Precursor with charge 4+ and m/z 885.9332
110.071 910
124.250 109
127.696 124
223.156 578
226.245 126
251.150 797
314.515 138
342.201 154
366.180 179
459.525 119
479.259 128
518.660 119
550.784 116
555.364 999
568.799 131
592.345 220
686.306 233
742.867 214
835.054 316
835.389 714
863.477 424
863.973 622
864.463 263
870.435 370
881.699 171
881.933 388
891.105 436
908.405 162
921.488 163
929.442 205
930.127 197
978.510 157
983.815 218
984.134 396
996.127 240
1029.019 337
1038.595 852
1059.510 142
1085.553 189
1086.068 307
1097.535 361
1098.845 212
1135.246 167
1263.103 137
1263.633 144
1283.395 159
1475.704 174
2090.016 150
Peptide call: HLDLIYN(+0.98)FGC(+57.02)HLTDDYRPGVDPALSDPVLAR (prob. 0.90)
Molecular formula: C158H238N42O49S | Monoisotopic mass: 3539.7144 Da | Precursor mass error: -3.0 ppm | Explained intensity: 73% | Cleavages seen: 13 of 30 | From protein: Death domain-associated protein 6 (DAXX, Q9UER7) | Order not fixed by the main ion series: F8-H11, Y16-D21, P22-D26, P27-R31
Annotation: 555.364 [y5]; 110.071 [imm H]; 1038.595 [y10]; 251.150 [b2]; 835.389 [b21+++ isotope]; 863.973 [y16++ isotope]; 223.156 [a2]; 891.105 [y24+++]; 863.477 [y16++]; 870.435 [b7]; 1097.535 [y29+++]; 1029.019 [y19++]; 835.054 [b21+++]; 996.127 [b26+++]; 686.306 [b11++]; 592.345 [b5]; 983.815 [y26+++]; 742.867 [b12++]; 929.442 [y25+++]; 1085.553 [y20++]; 366.180 [b3]; 1135.246 [y30+++]; 908.405 [b15++]; 978.510 [y18++]; 342.201 [int LDL]; 568.799 [y11-NH3++]; 479.259 [b4]

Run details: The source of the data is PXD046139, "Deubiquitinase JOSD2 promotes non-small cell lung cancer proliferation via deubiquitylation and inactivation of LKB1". The sample was prepared from Homo sapiens. The protein sample was treated with trypsin for digestion. Fragmentation: HCD; instrument: Q Exactive Plus.